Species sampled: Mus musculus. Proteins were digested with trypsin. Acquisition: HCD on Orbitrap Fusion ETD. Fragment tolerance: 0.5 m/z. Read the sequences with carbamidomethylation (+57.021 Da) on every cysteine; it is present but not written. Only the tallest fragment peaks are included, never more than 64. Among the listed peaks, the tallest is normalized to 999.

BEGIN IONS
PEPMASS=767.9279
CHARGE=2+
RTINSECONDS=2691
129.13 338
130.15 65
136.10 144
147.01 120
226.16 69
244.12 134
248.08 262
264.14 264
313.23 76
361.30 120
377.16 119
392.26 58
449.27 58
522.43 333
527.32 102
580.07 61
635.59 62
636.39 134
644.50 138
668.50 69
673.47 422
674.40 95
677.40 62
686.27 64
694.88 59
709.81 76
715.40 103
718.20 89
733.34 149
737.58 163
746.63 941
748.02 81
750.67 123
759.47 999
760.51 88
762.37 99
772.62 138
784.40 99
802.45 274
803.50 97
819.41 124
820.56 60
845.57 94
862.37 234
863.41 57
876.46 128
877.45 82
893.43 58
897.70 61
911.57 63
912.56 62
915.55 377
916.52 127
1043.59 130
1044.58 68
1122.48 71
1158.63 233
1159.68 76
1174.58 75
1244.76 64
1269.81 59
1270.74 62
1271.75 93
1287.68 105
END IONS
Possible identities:
#1 (carb)-GYLDKLEPSKITK (80%)
#2 another sequence or form (20%)
Neutral mass: 1533.841 Da
Peaks accounted for:
| m/z | ion |
|---|---|
| 147.01 | y1 |
| 248.08 | y2 |
| 361.30 | y3 |
| 673.47 | y6 |
| 802.45 | y7 |
| 915.55 | y8 |
| 1043.59 | y9 |
| 522.43 | y9^2+ |
| 1158.63 | y10 |
| 580.07 | y10^2+ |
| 1271.75 | y11 |
| 636.39 | y11^2+ |
| 718.20 | y12^2+ |
| 264.14 | b2 |
| 377.16 | b3 |
| 733.34 | b6 |
| 862.37 | b7 |
| 1174.58 | b10 |
| 1287.68 | b11 |
| 644.50 | b11^2+ |
| 694.88 | b12^2+ |
| 129.13 | y1-H2O |
| 784.40 | y7-H2O |
| 449.27 | y8-H2O^2+ |
| 715.40 | b6-H2O |
| 1270.74 | b11-NH3 |
| 136.10 | immonium Y |
| 674.40 | y6 isotope |
| 803.50 | y7 isotope |
| 863.41 | b7 isotope |
| 916.52 | y8 isotope |
| 1044.58 | y9 isotope |
| 1159.68 | y10 isotope |